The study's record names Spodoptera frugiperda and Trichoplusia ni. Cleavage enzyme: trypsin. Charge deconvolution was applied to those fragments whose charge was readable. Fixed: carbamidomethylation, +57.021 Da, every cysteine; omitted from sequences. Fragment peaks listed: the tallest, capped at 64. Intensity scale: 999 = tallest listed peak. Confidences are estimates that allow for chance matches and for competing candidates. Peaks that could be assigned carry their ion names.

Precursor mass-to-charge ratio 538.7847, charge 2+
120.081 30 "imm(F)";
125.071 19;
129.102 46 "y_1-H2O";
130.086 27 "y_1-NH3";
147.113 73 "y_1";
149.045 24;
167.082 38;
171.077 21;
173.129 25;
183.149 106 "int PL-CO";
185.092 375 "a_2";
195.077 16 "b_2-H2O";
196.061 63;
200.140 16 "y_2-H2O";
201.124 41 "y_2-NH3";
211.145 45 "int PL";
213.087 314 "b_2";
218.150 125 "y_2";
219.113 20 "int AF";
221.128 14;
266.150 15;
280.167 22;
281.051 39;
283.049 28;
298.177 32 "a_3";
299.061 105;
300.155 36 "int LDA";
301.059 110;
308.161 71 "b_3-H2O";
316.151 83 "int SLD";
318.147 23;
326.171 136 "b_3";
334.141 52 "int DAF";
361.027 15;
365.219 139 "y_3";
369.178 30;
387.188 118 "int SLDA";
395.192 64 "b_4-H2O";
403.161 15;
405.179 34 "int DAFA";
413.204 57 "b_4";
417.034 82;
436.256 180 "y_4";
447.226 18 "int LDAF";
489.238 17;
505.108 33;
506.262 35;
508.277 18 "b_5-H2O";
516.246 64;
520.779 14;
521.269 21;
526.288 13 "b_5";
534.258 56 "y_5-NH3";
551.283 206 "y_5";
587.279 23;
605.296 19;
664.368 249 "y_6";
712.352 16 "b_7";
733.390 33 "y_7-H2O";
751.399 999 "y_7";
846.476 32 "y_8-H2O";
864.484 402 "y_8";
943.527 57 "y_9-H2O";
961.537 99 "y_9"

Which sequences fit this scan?
DPLSLDAFAK
Reliability: confident

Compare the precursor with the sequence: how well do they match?
The m/z should be 538.7848 in theory, so the error is -0.1 ppm.

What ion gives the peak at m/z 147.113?
m/z 147.113 is labelled y_1, which refers to the last residue (K), charge 1+.